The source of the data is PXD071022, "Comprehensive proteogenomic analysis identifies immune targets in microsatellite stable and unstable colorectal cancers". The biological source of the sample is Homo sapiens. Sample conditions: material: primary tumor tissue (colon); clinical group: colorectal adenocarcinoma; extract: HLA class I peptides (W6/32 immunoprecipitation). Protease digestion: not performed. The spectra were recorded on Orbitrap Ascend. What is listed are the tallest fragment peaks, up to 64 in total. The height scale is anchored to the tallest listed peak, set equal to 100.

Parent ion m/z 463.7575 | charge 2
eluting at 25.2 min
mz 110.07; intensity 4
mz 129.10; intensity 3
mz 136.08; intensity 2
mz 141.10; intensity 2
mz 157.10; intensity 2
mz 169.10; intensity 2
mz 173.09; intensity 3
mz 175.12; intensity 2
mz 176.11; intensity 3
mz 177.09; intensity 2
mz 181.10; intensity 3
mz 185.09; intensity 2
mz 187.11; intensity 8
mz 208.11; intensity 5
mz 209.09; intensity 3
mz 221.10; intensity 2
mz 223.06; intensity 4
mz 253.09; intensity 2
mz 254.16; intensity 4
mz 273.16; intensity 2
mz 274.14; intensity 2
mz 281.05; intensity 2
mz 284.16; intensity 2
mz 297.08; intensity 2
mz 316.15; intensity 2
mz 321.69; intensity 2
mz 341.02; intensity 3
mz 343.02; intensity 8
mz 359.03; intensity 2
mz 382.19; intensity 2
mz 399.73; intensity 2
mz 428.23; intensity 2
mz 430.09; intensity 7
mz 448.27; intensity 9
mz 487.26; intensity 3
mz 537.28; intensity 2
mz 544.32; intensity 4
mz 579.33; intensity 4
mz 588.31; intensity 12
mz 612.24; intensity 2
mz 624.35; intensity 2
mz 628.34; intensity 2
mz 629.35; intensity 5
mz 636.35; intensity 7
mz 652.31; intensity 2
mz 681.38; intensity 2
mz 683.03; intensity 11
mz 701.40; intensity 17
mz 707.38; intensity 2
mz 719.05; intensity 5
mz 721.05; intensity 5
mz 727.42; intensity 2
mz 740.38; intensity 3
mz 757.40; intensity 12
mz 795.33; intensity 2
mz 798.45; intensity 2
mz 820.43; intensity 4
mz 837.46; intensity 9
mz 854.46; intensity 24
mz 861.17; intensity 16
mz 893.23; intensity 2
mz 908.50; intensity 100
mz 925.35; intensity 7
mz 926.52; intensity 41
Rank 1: QPLTRGPSA - 0.99
Theoretical neutral mass: 925.4981 Da; Precursor error: +2.5 ppm; Intensity explained: 17%; Bond coverage: 7 of 8; Source protein: Sestrin-3 (SESN3, P58005); Location: 34-42; Residues whose order the peaks leave open: R5-G6
Annotation: y7 at 701.40; y6 at 588.31; b8 at 837.46; b6-NH3 at 636.35; b2-H2O at 208.11; b8-NH3 at 820.43; b5-NH3 at 579.33; b2-NH3 at 209.09; y5 at 487.26; y8++ at 399.73; y2 at 177.09; y8 at 798.45; y3 at 274.14